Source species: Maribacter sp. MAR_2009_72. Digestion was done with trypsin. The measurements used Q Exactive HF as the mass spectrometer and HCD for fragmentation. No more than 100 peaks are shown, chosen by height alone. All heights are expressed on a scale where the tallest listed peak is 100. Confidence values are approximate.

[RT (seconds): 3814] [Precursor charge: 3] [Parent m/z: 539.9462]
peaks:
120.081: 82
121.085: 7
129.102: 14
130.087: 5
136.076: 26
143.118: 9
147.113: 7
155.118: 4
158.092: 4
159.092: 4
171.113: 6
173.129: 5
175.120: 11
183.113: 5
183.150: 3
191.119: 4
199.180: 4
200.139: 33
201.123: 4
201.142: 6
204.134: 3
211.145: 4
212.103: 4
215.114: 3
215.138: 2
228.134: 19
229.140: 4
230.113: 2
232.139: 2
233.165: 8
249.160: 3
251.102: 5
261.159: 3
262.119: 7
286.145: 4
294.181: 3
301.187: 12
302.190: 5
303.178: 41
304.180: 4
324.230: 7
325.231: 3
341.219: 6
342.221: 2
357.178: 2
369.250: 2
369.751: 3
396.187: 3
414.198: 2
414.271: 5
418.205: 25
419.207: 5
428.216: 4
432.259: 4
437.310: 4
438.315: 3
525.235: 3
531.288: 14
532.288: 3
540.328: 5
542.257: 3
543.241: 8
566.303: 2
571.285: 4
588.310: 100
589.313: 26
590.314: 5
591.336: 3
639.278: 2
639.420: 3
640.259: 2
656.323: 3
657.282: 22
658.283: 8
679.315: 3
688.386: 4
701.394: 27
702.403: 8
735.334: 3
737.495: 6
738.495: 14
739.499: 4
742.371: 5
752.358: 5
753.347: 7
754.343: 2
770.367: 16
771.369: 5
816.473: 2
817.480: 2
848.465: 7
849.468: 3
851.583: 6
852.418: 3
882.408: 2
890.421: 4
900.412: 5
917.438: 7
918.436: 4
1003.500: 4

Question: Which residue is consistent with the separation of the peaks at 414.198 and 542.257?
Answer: That is a gap of 128.059, so it matches glutamine (Q) (residue mass 128.059).

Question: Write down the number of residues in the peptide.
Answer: Peptide length = 15 residues.

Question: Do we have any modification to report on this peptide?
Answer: No, there is none to report.

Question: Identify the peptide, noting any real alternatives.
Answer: NPTTQDLFIGLDAGR, probability 0.99

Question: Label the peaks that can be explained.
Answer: 120.081 F immonium; 121.085 F immonium 13C; 143.118 internal-IG-CO; 158.092 y1-NH3; 171.113 internal-IG; 175.120 y1; 212.103 b2; 215.114 y2-NH3; 230.113 internal-TQ; 232.139 y2; 233.165 internal-LF-CO; 261.159 internal-LF; 286.145 y6-NH3^2; 303.178 y3; 304.180 y3 13C; 357.178 internal-QDL; 396.187 b4-H2O; 414.198 b4; 418.205 y4; 419.207 y4 13C; 428.216 internal-PTTQ; 525.235 b5-NH3; 531.288 y5; 532.288 y5 13C; 542.257 b5; 543.241 internal-PTTQD; 571.285 y6-NH3; 588.310 y6; 589.313 y6 13C; 590.314 y6 13C2; 639.278 b6-H2O; 640.259 b6-NH3; 656.323 internal-PTTQDL; 657.282 b6; 658.283 b6 13C; 701.394 y7; 702.403 y7 13C; 742.371 a7; 752.358 b7-H2O; 753.347 b7-NH3; 770.367 b7; 771.369 b7 13C; 848.465 y8; 849.468 y8 13C; 900.412 b8-NH3; 917.438 b8; 918.436 b8 13C
Probably co-isolated: NILPIILPGK, charge 2, m/z 539.36; its peaks: 147.113 y1; 204.134 y2; 228.134 b2; 301.187 y3; 341.219 b3; 414.271 y4; 737.495 y7